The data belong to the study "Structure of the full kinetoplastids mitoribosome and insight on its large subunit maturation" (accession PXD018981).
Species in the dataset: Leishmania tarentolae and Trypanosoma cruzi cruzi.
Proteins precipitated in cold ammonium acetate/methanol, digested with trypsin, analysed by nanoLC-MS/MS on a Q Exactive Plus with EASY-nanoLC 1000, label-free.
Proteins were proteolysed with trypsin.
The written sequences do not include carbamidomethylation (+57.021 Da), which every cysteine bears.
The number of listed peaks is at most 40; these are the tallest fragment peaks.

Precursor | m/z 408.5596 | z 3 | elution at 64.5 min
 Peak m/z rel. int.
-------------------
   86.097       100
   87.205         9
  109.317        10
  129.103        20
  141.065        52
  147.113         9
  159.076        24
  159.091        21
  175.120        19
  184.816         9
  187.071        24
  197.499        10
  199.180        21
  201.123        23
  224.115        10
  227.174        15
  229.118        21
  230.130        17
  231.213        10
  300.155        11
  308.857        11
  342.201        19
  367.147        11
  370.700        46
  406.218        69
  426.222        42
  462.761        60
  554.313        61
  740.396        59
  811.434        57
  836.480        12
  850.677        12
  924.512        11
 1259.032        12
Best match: ADLLAWKNHR
P(correct): 0.99
Chemical formula: C55H86N18O14
Share of listed intensity explained: 77%
Cleavages seen: 7 of 9
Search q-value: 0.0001
Matched peaks:
y1+	175.120
y3+	426.222
y4+	554.313
y5+	740.396
y5++	370.700
y6+	811.434
y6++	406.218
y7+	924.512
y7++	462.761
b2+	187.071
b3+	300.155
a2+	159.076
LL-CO internal	199.180
DL-CO internal	201.123
LL internal	227.174
DL internal	229.118
DLL internal	342.201
L/I immonium	86.097
W immonium	159.091